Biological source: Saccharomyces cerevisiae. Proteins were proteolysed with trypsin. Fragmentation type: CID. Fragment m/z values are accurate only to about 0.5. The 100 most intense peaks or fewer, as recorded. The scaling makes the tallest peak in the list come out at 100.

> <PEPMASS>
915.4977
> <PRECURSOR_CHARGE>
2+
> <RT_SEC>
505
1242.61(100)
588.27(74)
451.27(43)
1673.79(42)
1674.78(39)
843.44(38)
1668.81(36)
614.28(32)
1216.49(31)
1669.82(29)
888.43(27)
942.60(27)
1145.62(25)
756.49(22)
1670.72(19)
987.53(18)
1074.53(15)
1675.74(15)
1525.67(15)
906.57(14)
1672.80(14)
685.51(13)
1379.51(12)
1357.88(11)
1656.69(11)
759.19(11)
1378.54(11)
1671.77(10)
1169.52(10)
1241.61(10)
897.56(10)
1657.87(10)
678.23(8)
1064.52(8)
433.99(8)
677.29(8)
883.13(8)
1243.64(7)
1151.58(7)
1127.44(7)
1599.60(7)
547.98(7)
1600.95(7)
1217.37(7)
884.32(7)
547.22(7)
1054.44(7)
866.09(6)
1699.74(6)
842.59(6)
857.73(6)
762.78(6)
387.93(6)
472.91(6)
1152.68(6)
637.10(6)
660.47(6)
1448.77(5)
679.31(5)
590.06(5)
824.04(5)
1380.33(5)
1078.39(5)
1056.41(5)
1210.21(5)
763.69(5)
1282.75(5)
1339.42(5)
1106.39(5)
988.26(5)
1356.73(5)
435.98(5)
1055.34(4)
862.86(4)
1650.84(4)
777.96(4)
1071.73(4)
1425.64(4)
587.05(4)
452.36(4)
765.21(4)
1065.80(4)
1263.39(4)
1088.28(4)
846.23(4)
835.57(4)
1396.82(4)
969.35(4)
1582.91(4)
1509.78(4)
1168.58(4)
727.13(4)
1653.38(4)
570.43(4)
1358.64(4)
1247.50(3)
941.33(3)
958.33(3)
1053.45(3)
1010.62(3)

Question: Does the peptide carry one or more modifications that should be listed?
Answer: Yes. On the peptide: an iTRAQ 8-plex tag on the N-terminus and an iTRAQ 8-plex tag on K12.

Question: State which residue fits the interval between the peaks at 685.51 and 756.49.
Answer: The gap amounts to 70.98; the matching residue is alanine (A) at residue mass 71.04.

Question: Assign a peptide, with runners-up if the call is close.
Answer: [iTRAQ8plex]-PADGNEVSAAYK[iTRAQ8plex]
Confidence: confident

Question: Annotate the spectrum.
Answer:
| m/z | ion |
|---|---|
| 1242.61 | y9+ |
| 588.27 | b3+ |
| 451.27 | y1+ |
| 843.44 | y5+ |
| 614.28 | y2+ |
| 1216.49 | b10+ |
| 888.43 | b6+ |
| 942.60 | y6+ |
| 1145.62 | b9+ |
| 756.49 | y4+ |
| 987.53 | b7+ |
| 1074.53 | b8+ |
| 906.57 | p-H2O++ |
| 685.51 | y3+ |
| 1357.88 | y10+ |
| 759.19 | b5+ |
| 1243.64 | y9+ isotope |
| 1217.37 | b10+ isotope |
| 1071.73 | y7+ |
| 452.36 | y1+ isotope |
| 1168.58 | y8-NH3+ |
| 570.43 | b3-H2O+ |

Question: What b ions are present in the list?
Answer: b3, b5, b6, b7, b8, b9 and b10.